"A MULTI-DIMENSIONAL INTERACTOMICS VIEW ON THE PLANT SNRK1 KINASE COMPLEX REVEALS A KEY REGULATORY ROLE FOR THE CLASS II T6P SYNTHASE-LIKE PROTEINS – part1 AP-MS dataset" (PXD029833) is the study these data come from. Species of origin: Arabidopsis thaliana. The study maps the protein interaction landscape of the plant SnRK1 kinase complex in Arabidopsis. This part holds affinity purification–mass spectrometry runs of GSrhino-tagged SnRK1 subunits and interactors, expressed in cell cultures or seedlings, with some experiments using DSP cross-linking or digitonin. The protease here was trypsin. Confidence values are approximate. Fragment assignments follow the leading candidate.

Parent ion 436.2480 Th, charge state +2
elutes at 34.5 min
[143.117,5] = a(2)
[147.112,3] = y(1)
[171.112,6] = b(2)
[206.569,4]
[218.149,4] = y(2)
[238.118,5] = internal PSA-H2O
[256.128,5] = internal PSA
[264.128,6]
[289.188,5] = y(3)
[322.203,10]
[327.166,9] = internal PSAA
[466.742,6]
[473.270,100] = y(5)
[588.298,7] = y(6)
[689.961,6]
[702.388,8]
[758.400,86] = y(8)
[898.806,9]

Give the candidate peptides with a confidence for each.
IGLDPSAAK (0.99)